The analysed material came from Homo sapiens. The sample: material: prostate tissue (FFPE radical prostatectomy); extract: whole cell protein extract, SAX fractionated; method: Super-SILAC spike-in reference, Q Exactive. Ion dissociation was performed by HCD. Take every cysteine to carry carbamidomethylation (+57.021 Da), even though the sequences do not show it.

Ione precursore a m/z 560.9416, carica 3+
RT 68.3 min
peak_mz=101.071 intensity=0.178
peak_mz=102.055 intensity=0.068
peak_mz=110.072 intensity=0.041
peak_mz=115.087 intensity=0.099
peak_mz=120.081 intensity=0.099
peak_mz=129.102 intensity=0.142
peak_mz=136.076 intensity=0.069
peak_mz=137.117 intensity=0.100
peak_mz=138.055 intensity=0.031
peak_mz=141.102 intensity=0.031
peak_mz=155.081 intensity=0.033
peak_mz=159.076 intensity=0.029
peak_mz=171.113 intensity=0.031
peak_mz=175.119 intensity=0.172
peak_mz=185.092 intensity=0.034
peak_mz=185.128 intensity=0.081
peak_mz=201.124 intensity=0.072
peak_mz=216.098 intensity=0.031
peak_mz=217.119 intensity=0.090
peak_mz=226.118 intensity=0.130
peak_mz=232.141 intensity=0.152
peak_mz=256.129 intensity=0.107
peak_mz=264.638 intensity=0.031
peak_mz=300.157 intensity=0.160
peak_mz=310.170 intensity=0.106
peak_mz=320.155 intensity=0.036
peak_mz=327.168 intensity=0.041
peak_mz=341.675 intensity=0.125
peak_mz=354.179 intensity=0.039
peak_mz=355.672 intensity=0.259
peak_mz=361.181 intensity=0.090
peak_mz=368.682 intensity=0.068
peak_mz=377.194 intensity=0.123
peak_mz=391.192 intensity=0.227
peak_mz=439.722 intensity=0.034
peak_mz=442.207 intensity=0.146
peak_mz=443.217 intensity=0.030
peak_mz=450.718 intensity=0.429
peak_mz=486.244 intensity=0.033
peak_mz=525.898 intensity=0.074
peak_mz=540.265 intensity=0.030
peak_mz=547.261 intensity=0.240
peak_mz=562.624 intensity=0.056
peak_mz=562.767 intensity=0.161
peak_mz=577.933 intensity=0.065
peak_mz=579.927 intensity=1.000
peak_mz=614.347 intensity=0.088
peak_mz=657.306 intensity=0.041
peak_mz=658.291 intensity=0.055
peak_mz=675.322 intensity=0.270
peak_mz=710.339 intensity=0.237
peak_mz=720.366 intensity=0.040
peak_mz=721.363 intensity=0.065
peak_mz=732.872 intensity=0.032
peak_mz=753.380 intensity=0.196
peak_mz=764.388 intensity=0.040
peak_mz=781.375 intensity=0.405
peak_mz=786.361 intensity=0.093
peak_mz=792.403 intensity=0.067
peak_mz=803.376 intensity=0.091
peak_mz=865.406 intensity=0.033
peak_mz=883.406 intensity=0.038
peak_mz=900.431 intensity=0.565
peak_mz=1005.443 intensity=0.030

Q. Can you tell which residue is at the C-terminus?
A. R (arginine).

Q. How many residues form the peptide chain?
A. Length: 14 residues.

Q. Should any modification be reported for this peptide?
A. No reportable modification.

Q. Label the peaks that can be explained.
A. 101.071: Imm-Q, 102.055: Imm-E, 141.102: a2, 175.119: y1, 226.118: internal PQ, 232.141: y2, 354.179: internal PQQ, 355.672: b6++, 361.181: y3, 391.192: b7++, 439.722: b8++, 442.207: y7-NH3++, 450.718: y7++, 486.244: y8++, 547.261: y4, 657.306: y5-H2O, 658.291: y5-NH3, 675.322: y5, 710.339: b6, 753.380: a7, 781.375: b7, 786.361: y6-NH3, 803.376: y6, 883.406: y7-NH3, 900.431: y7

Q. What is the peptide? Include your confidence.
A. APRPCQAPQQWEGR (99%)

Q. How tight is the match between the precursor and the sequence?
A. Theoretical m/z 560.9390; mass error +4.7 ppm.

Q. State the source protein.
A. Mammalian ependymin-related protein 1 (EPDR1, Q9UM22), residues 38 to 51.

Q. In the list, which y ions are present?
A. y1, y2, y3, y4, y5, y6, y7 and y8.

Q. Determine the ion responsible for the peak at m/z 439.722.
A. That's b8++ at m/z 439.722, in other words the first 8 residues (APRPCQAP), charge 2+.